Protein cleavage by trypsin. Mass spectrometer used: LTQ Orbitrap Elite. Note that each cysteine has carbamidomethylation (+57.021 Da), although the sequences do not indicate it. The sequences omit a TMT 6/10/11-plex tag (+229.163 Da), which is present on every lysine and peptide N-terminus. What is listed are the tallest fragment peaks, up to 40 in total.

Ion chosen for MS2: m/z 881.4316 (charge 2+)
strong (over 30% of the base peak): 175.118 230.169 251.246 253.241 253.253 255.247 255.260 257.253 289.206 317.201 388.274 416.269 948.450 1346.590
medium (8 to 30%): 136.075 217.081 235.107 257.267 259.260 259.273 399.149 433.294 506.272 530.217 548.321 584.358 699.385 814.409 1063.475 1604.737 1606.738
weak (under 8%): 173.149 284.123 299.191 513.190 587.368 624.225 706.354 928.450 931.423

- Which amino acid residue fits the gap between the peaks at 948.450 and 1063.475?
  Between the peaks lies a gap of 115.025, matching aspartate (D), for which the residue mass is 115.027.

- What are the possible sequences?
  SVPADDNQAESMIR 0.99

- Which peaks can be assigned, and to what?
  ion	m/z
b1	317.201
whole tag	230.169
y12	1346.590
b2	416.269
y8	948.450
a1	289.206
a2	388.274
y1	175.118
y9	1063.475
y4	506.272
b6	814.409
int(PADD)	399.149
b4	584.358
b5	699.385
int(ES)	217.081
int(PADDN)	513.190
y8-NH3	931.423
b7	928.450
y6	706.354
int(PAD)	284.123